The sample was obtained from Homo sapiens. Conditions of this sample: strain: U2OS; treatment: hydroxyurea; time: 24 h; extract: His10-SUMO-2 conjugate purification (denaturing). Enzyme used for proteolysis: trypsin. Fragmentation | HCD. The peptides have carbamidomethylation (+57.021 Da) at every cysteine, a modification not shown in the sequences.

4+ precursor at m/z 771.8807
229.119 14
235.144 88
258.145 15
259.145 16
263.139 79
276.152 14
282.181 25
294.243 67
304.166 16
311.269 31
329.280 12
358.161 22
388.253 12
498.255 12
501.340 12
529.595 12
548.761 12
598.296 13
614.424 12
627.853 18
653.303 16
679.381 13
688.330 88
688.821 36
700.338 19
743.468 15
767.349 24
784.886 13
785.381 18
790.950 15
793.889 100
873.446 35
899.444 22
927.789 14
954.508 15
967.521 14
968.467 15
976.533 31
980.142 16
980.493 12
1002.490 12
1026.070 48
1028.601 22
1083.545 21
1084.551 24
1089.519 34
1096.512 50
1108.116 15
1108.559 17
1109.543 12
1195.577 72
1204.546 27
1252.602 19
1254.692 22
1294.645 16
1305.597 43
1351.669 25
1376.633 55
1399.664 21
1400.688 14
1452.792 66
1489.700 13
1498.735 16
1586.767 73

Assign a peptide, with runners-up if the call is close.
FGVSELVHLCEQVPIATDSEGKPWEEK, 99%

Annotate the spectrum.
276.15 is y2; 688.33 is y5; 873.45 is y7; 1002.49 is y8; 1089.52 is y9; 1204.55 is y10; 1305.60 is y11; 653.30 is y11^2; 1376.63 is y12; 688.82 is y12^2; 1586.77 is y14; 793.89 is y14^2; 529.60 is y14^3; 927.79 is y24^3; 304.17 is b3; 1399.66 is b12; 700.34 is b12^2; 1498.74 is b13; 980.14 is b26^3; 258.15 is y2-18; 784.89 is y14-18^2; 785.38 is y14-17^2; 282.18 is internal PIA; 498.26 is internal PIATD